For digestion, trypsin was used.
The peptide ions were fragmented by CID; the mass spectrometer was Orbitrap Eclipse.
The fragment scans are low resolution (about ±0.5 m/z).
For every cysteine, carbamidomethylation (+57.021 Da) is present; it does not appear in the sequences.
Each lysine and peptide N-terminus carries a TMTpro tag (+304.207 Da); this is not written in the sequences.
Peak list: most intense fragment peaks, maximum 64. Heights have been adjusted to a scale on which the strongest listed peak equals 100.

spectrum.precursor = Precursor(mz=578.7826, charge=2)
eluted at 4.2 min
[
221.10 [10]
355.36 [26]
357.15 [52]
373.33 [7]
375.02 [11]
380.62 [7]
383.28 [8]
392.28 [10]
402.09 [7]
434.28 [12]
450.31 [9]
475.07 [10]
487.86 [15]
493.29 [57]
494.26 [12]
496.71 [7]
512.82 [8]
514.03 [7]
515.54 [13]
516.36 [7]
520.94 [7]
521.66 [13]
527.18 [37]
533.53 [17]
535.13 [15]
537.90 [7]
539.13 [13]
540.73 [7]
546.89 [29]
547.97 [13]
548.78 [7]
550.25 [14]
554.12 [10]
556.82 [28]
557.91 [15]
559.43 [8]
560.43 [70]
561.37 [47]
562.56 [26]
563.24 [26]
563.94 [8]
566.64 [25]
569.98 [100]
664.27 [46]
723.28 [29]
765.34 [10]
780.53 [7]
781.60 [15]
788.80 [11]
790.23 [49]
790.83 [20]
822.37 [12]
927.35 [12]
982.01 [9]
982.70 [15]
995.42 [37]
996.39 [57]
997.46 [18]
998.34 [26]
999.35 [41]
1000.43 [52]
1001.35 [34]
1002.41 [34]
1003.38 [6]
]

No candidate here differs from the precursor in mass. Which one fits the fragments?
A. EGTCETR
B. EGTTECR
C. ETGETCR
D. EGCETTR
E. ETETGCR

E fits best.

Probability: 95%
Peak annotations: 392.28 y3, 493.29 y4, 723.28 y6, 434.28 b1, 535.13 b2, 664.27 b3, 765.34 b4, 822.37 b5, 569.98 precursor-H2O 2+, 494.26 y4 isotope